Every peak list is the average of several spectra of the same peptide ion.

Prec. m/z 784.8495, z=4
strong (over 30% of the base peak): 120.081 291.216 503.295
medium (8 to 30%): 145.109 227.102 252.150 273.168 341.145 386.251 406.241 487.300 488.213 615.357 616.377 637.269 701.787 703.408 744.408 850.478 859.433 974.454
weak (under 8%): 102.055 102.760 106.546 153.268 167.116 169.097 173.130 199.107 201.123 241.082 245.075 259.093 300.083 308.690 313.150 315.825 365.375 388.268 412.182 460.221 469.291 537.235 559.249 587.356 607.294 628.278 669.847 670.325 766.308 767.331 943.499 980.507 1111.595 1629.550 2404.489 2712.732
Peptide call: (itraq4)-QITQEDDDS(ph)DEEVAPENFFSLPDK(itraq4) (99%)
Formula: C126[13C]6H199N30[15N]2O54P | Calculated mass: 3135.3689 Da | Bond coverage: 14 of 23 | Residues the ladder does not order: D8-E16, N17-F18
Fragment annotation: 503.30: y3, 291.22: y1, 120.08: imm F, 341.15: int PEN, 703.41: y5, 252.15: y3 2+, 386.25: b2, 744.41: b5, 850.48: y6, 227.10: int PE, 406.24: y2, 273.17: b1, 488.21: int PENF, 615.36: b4, 859.43: b6, 487.30: b3, 616.38: y4, 145.11: whole tag, 974.45: b7, 102.06: imm E, 469.29: b3-H2O, 412.18: int APEN, 199.11: int PE-CO, 245.08: int ED, 241.08: int EE-H2O, 587.36: a4, 259.09: int EE, 201.12: int SL, 308.69: y4 2+, 1111.60: y8, 173.13: int SL-CO, 169.10: int AP

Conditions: Organism(s): Mus musculus. Fragmentation mode: HCD.